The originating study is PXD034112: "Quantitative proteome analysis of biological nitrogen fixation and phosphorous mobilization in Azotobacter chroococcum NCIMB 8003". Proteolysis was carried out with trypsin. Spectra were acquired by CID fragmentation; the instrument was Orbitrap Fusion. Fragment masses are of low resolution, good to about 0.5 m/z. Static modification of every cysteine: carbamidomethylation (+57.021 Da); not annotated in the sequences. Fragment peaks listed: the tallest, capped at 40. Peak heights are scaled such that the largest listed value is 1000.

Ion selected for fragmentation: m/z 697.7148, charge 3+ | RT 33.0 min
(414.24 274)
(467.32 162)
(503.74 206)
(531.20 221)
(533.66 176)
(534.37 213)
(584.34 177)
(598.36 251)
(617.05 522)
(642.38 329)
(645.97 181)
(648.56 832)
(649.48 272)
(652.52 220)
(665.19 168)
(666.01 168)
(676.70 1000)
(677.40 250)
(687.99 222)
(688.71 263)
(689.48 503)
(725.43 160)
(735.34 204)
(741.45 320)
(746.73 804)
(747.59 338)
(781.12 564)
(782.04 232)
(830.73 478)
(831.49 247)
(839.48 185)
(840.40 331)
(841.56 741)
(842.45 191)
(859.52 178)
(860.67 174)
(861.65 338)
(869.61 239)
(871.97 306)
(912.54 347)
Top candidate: GVM(+15.99)KVSAVAPEHQVVEAPAR
Estimated probability: 0.99
Modifications: oxidation on M3 | Elemental formula: C90H151N27O28S | Monoisotopic mass: 2090.0943 Da | Precursor mass error: +13.5 ppm | Explained intensity: 35% | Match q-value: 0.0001 | Observed mass: 2090.123 Da
Peak identities:
414.24,y4
642.38,y6
741.45,y7
869.61,y8
617.05,y11^2
652.52,y12^2
781.12,y15^2
830.73,y16^2
645.97,y18^3
531.20,b5
689.48,b7
859.52,b9
725.43,b14^2
839.48,b16^2
534.37,b11-H2O^2